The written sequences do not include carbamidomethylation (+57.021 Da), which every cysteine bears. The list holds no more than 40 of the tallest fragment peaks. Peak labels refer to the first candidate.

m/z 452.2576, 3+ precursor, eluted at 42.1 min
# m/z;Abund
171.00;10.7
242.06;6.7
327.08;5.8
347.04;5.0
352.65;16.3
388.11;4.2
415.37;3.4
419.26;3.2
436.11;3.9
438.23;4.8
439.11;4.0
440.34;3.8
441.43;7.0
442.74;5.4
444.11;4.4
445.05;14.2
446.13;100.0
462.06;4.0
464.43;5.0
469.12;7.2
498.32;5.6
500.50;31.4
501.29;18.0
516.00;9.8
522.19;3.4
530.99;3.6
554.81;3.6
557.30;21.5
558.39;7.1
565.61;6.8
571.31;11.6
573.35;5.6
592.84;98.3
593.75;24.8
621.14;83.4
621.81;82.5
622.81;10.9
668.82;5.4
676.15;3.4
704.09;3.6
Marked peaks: 347.04 (y3 +AEK), 462.06 (y4 +D), 352.65 (y6++ +LK), 500.50 (y9++ +PEA), 557.30 (y10++ +L), 592.84 (y11++ +A), 621.14 (y12++ +G), 171.00 (b2 +LG), 242.06 (b3 +A), 445.05 (y4-NH3), 446.13 (precursor-H2O+++)
Plausible peptides:
* LGALPEALKDAEK, probability 99%
Formula: C60H103N15O20; Theoretical neutral mass: 1353.7504 Da; Error: +0.4 ppm; Explained intensity: 59%; Residues whose order the peaks leave open: P5-A7, L8-K9, A11-K13

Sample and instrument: Digestion protease: trypsin. Ions fragmented via CID. Fragments were measured at unit resolution, so match them within 0.5 m/z.